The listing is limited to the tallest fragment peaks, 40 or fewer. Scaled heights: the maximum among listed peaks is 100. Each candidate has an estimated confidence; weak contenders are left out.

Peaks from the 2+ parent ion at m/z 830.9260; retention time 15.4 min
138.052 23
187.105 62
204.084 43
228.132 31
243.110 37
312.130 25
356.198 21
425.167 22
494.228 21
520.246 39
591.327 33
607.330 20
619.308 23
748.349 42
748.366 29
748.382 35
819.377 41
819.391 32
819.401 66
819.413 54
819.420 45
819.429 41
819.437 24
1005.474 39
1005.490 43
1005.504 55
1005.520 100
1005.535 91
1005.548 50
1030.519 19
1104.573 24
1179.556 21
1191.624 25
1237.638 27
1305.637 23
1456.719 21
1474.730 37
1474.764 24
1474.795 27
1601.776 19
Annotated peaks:
187.105: y2 +PA
1005.504: y10
1104.573: y11 +V
1191.624: y12 +S
1305.637: y13 +N
228.132: b2 +LN
356.198: b3 +Q
1474.730: b14
1456.719: b14-H2O
520.246: int PDIHG
Proposed peptide: LNQNSVPDIHGVEAPA
Probability correct: 90%
Modifications: none
Theoretical neutral mass: 1659.8216 Da
Precursor error: +9.5 ppm
Cleavages seen: 6 of 15
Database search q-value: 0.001
Protein: Dystroglycan 1 (DAG1, Q14118)
Observed mass: 1659.837 Da
Stretches of unproven order: L1-N2, P7-A14, P15-A16

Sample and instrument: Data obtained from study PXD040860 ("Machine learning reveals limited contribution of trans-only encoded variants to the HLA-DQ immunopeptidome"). In terms of species, the sample is from Homo sapiens. The sample: run type: fraction series; strain: IHW09060; material: HLA-homozygous B lymphoblastoid cells; medium: RPMI with 15% fetal bovine serum and sodium pyruvate; extract: HLA-DQ-bound peptides (SPVL3 antibody affinity eluate); fraction: RP-HPLC fraction 19. Protease digestion: not performed. The instrument in this experiment was TripleTOF 5600.